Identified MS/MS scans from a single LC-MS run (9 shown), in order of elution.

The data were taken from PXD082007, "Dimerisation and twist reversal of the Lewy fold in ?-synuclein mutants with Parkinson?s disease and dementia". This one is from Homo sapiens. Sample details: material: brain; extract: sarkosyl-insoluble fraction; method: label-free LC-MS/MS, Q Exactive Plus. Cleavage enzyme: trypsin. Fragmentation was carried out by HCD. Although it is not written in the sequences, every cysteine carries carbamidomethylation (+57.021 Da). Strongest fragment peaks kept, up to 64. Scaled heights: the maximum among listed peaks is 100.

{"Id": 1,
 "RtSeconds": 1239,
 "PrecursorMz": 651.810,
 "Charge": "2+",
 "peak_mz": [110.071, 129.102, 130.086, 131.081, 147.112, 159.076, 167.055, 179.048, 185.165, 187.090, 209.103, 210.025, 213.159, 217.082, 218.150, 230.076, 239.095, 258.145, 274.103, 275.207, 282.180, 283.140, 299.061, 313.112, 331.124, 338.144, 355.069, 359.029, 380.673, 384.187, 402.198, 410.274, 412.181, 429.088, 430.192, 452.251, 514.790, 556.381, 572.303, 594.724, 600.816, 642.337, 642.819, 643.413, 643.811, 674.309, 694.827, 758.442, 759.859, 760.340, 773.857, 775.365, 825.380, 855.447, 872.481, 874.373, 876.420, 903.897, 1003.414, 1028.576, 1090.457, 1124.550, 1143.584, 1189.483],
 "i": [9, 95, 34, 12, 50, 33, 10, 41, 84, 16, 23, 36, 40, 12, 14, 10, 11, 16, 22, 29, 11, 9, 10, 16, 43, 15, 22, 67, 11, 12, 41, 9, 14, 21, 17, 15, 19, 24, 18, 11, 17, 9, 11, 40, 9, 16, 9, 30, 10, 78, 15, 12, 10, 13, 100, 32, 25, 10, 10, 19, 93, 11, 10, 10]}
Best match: IVSENPQREAC 99%
Molecular formula: C52H87N17O20S
Peak annotations: y9 (1090.46); a2 (185.17); y6 (760.34); int(SEN) (331.12); y1 (179.05); b2 (213.16); y7 (874.37); int(VSEN) (430.19); int(SEN-H2O) (313.11); b3-H2O (282.18); y6++ (380.67)

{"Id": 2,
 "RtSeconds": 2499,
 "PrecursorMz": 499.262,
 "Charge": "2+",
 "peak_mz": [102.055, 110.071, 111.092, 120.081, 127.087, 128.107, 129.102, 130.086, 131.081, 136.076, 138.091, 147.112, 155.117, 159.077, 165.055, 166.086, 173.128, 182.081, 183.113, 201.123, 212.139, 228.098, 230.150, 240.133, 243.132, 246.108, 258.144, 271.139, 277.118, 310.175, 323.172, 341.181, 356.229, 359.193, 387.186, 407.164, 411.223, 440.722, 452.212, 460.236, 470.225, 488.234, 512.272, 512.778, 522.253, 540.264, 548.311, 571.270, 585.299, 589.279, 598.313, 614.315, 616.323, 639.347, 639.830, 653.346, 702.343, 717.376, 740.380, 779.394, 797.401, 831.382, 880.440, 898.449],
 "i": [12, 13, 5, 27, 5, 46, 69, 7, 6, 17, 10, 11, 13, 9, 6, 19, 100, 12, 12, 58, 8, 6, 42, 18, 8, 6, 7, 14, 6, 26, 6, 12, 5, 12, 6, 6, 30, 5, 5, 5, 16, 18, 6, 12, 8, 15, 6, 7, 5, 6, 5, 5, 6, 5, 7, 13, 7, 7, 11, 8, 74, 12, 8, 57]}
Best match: VTGSLETKY 99%
Molecular formula: C44H72N10O16
Peak annotations: a2 (173.13); y7 (797.40); b2 (201.12); y8 (898.45); a3 (230.15); y3 (411.22); y2 (310.18); b3-H2O (240.13); Y immonium (136.08); y4 (540.26); y5 (653.35); int(ETK-H2O) (341.18); b2-H2O (183.11); E immonium (102.06); int(ETK) (359.19); y1 (182.08); y6 (740.38); int(TG) (159.08); y7-H2O (779.39); int(LE) (243.13); y4-H2O (522.25); y8-H2O (880.44); b3 (258.14); int(TGS-H2O) (228.10); int(GSLE) (387.19); int(TGS) (246.11); int(TG-CO) (131.08); y8-H2O++ (440.72)

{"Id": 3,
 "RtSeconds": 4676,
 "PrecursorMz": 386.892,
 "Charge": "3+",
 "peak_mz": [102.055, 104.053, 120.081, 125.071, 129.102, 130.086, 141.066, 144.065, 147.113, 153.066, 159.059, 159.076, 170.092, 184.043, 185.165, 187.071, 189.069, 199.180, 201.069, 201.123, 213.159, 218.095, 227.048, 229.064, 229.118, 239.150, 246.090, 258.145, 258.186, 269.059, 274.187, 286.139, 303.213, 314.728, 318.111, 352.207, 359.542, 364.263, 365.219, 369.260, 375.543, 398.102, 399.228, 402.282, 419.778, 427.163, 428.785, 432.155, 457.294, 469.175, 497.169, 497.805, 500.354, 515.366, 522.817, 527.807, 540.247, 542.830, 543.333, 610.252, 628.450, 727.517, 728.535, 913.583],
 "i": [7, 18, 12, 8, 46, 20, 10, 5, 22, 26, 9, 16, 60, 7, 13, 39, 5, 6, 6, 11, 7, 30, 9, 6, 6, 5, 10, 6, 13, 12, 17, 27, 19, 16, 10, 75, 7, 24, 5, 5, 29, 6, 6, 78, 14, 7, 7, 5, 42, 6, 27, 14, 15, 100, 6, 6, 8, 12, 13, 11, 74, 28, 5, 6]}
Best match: NMGEVLLVRK 99%
Molecular formula: C50H91N15O14S
Peak annotations: y4 (515.37); y3 (402.28); y5 (628.45); y1-H2O (129.10); y8++ (457.29); int(GE) (187.07); a2 (218.10); y6 (727.52); int(GEV) (286.14); y6++ (364.26); y1 (147.11); y1-NH3 (130.09); y2 (303.21); M immonium (104.05); int(GE-CO) (159.08); y5++ (314.73); y7-H2O++ (419.78); int(VL-CO) (185.17); y4++ (258.19); int(EV-CO) (201.12); int(MGE) (318.11); b2 (246.09); int(VL) (213.16); y7++ (428.79); E immonium (102.06); y8 (913.58); int(EV) (229.12); b2-NH3 (229.06); y9++ (522.82); int(LVR) (369.26); b4 (432.16); int(MG) (189.07)

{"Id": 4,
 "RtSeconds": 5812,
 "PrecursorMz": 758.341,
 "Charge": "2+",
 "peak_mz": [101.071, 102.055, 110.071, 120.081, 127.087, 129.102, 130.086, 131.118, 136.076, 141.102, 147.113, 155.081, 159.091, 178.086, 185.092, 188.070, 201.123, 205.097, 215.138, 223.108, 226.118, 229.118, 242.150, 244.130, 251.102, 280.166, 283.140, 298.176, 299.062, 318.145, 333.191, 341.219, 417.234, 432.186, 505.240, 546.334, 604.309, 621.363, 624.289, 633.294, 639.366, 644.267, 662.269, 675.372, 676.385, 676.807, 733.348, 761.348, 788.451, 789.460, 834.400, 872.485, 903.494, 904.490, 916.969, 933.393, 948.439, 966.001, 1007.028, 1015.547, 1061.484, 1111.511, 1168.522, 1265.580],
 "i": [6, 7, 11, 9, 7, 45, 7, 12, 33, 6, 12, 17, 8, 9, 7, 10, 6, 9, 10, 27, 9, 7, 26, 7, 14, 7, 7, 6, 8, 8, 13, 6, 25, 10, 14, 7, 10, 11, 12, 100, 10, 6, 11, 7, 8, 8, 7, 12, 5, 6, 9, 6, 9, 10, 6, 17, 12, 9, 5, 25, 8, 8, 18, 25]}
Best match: YSPGYNTEVGDKW 99%
Molecular formula: C69H94N16O23
Peak annotations: y11++ (633.29); Y immonium (136.08); a2 (223.11); y11 (1265.58); y10 (1168.52); int(PG) (155.08); y4 (505.24); b2 (251.10); y2 (333.19); y11-H2O++ (624.29); y8 (948.44); y5 (604.31); int(PGYN) (432.19); y1 (205.10); y7 (834.40); y12++ (676.81); int(PGY) (318.15); W immonium (159.09); y9 (1111.51); E immonium (102.06); int(EV) (229.12); int(PG-CO) (127.09); int(SP) (185.09); y6 (733.35); int(DK) (244.13); int(EV-CO) (201.12)

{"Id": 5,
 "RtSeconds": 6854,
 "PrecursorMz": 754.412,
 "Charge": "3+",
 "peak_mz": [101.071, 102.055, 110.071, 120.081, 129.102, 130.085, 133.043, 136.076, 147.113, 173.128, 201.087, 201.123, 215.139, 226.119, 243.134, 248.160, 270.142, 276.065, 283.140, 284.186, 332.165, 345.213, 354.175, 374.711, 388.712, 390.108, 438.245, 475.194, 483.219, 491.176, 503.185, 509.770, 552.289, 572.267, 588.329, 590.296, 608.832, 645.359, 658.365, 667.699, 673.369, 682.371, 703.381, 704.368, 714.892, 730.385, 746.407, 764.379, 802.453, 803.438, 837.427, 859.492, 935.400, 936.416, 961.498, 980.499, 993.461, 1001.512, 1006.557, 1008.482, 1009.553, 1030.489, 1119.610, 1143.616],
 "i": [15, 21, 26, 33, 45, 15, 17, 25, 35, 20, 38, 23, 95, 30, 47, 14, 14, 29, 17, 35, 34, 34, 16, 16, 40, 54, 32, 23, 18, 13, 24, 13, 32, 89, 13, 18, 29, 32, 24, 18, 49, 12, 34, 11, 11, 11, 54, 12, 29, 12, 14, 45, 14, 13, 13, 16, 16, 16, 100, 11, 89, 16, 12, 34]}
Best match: LEPGSRHQLVGGNLVIMNPTK at M+1 90%
Molecular formula: C98H166N30O29S
Peak annotations: a2 (215.14); y19++ (1009.55); y19+++ (673.37); b2 (243.13); y1-H2O (129.10); y1 (147.11); y6 (703.38); y3 (345.21); y11 (1143.62); y7 (802.45); H immonium (110.07); E immonium (102.06); y5 (590.30); b9-NH3 (1001.51); Q immonium (101.07); y1-NH3 (130.09); y2 (248.16); b9++ (509.77)

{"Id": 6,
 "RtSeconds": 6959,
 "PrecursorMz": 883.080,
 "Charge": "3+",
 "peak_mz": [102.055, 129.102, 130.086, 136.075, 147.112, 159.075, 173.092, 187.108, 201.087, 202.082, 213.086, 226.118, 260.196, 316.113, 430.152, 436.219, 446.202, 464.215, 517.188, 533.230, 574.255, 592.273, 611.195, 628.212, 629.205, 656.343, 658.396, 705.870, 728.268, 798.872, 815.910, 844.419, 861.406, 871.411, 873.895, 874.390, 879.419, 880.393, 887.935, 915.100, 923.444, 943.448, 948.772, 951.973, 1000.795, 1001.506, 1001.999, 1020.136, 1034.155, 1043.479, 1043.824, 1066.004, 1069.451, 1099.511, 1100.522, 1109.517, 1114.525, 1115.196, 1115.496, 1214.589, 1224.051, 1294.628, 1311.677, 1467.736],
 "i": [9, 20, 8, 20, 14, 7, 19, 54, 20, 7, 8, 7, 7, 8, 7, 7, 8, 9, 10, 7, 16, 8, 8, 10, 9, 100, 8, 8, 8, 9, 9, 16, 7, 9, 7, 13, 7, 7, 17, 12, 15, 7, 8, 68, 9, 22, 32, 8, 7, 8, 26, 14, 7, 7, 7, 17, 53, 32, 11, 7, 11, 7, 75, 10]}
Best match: AEN[+0.9840]NSEVGASGYGVPGPTWDRGANLK 90%; alternatively AENN[+0.9840]SEVGASGYGVPGPTWDRGANLK 10%
The peaks do not settle the modification site.
Molecular formula: C113H171N33O41
Peak annotations under the best match: y12++ (656.34); y12 (1311.68); y19++ (951.97); y20++ M+1 (1002.00); y20++ (1001.51); b2 (201.09); y1-H2O (129.10); Y immonium (136.08); a2 (173.09); y17++ (887.94); y16++ (844.42); y1 (147.11); b6-H2O (628.21); b5 (517.19); y15++ (815.91); b6-NH3 (629.21); E immonium (102.06); b7-NH3 (728.27); b3 (316.11); y6 (658.40); y1-NH3 (130.09); y13++ (705.87); y19-NH3++ (943.45); y22-H2O++ (1100.52); y2 (260.20); int(NS) (202.08); b4 (430.15); int(AS) (159.08); y17-NH3++ (879.42)

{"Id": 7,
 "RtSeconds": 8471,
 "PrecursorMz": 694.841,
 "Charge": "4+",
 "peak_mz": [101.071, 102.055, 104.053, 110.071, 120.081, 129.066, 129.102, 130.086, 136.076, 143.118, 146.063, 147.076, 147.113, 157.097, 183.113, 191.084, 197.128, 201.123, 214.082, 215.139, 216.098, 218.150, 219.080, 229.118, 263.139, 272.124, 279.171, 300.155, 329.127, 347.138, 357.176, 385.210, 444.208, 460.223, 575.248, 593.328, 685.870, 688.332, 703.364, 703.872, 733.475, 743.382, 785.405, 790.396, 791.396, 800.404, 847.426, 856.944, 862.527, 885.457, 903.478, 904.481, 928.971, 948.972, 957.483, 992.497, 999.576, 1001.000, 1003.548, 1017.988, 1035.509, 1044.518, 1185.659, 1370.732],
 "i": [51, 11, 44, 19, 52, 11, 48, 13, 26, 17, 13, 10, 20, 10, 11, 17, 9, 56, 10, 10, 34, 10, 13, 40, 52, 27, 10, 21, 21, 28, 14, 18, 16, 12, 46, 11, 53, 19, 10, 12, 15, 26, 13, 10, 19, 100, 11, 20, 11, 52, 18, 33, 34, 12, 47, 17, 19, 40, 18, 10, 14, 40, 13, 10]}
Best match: MSQIDISSGSGLNDGQWHEVRFLAK at M+1 99%
Molecular formula: C120H187N35O39S
Peak annotations: y13++ (800.40); y2-NH3 (201.12); y11++ (685.87); y15++ (885.46); F immonium (120.08); Q immonium (101.07); y1-H2O (129.10); y17++ (957.48); b5 (575.25); M immonium (104.05); y19++ (1044.52); y18++ (1001.00); int(ID) (229.12); y16++ (928.97); int(SQ) (216.10); b3 (347.14); y12++ (743.38); b3-H2O (329.13); y14++ (856.94); y1 (147.11); H immonium (110.07); y8 (999.58); b6 (688.33); y13-H2O++ (791.40); a2 (191.08); int(SQID) (444.21); y6 (733.48); int(QID) (357.18); y19-H2O++ (1035.51); y1-NH3 (130.09); b2 (219.08); y9 (1185.66); y17-NH3++ (948.97); b4 (460.22); E immonium (102.06); y9++ (593.33); y2 (218.15); y11 (1370.73)

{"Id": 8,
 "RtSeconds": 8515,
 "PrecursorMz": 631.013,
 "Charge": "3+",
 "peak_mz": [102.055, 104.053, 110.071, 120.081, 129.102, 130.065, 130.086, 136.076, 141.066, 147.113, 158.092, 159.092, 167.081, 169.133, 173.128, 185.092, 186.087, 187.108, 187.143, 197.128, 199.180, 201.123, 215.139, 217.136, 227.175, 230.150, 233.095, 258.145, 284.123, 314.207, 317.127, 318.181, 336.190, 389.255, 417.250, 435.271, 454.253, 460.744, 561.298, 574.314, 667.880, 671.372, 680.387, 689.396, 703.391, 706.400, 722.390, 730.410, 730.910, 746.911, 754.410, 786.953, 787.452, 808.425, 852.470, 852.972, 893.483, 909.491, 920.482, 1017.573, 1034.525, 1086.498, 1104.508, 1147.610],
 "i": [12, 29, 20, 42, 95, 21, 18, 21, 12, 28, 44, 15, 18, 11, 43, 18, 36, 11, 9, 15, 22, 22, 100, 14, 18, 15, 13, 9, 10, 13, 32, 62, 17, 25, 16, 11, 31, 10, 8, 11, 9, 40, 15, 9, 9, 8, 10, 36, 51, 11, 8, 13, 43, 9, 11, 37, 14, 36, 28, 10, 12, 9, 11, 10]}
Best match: NAMITVLENTIKEREK at M+2 90%
Molecular formula: C80H141N23O27S
Peak annotations: y1-H2O (129.10); y12++ M+1 (730.91); a2 (158.09); y13++ M+1 (787.45); y14++ M+1 (852.97); y12++ (730.41); b2 (186.09); b3 (317.13); M immonium (104.05); y1 (147.11); y1-NH3 (130.09); int(ITV) (314.21); y13++ (786.95); E immonium (102.06); y14++ (852.47); y8 (1017.57); y5 (689.40); y2-H2O (258.15); y4 (561.30)

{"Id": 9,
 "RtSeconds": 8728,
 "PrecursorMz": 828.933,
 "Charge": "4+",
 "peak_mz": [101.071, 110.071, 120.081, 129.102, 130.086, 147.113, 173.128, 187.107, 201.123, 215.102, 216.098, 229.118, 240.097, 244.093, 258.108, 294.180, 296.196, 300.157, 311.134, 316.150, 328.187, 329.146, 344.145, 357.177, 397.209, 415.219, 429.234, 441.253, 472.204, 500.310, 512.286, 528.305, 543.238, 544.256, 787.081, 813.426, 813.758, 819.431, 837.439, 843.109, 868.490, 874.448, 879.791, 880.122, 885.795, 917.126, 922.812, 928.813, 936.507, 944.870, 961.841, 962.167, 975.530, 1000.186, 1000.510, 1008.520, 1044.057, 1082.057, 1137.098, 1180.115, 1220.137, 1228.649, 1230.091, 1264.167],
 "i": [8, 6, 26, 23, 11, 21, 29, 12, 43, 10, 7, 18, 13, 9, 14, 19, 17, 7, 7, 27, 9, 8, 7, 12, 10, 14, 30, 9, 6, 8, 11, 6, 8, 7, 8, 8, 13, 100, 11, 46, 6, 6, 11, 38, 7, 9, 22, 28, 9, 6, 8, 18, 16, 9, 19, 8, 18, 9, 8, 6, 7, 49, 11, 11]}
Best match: LSLDVEQAPSGQHSQAQLSGQQQRLLAFFK at M+1 90%
Molecular formula: C145H231N43O46
Peak annotations: y22+++ (819.43); y22++ (1228.65); y23+++ (843.11); b2 (201.12); b4 (429.23); a2 (173.13); y25+++ (928.81); int(SLD) (316.15); F immonium (120.08); y1-H2O (129.10); y1 (147.11); y2 (294.18); int(LD) (229.12); y26+++ M+1 (962.17); y18++ (1044.06); b3-H2O (296.20); y17++ (975.53); int(EQ) (258.11); int(SLDV) (415.22); int(EQ-H2O) (240.10); int(VEQ) (357.18); int(DV-CO) (187.11); y1-NH3 (130.09); y23++ (1264.17); y4 (512.29); int(DV) (215.10); int(LDV) (328.19); y3 (441.25); a5 (500.31); Q immonium (101.07); y26+++ (961.84); int(EQA) (329.15); y21+++ (787.08); int(EQA-H2O) (311.13); y24+++ (885.80); int(DVE) (344.15); int(SQ) (216.10); y22-NH3++ (1220.14); H immonium (110.07); y21++ (1180.12); b5 (528.31); int(DVEQ) (472.20)